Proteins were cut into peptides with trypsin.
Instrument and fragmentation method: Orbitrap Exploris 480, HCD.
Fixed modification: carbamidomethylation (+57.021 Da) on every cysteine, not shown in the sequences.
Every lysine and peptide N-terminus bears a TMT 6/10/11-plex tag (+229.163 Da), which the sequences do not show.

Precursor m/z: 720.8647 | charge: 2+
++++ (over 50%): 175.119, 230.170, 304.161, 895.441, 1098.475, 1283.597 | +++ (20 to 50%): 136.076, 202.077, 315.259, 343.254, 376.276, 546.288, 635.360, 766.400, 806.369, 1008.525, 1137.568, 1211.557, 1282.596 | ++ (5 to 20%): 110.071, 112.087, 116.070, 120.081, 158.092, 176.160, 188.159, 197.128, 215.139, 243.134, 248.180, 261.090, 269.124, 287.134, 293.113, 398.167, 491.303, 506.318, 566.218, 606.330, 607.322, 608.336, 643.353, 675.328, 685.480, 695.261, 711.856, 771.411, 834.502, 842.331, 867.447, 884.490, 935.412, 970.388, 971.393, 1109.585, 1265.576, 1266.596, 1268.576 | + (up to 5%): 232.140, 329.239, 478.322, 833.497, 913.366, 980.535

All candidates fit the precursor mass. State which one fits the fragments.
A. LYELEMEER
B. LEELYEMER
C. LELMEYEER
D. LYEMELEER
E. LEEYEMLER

LYEMELEER (D). Matching the b and y ions to the spectrum gives 11 for A, 6 for B, 7 for C, 14 for D and 6 for E.

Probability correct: 0.99
Explained peaks: 112.087 [R-NH3 immonium] | 136.076 [Y immonium] | 158.092 [y1-NH3] | 175.119 [y1] | 215.139 [internal EL-CO] | 230.170 [cleaved tag] | 243.134 [internal EL] | 261.090 [internal EM] | 287.134 [y2-NH3] | 293.113 [internal YE] | 304.161 [y2] | 315.259 [a1] | 343.254 [b1] | 478.322 [a2] | 506.318 [b2] | 546.288 [y4] | 635.360 [b3] | 675.328 [y5] | 711.856 [precursor-H2O++] | 766.400 [b4] | 806.369 [y6] | 867.447 [a5] | 895.441 [b5] | 935.412 [y7] | 980.535 [a6] | 1008.525 [b6] | 1098.475 [y8] | 1137.568 [b7]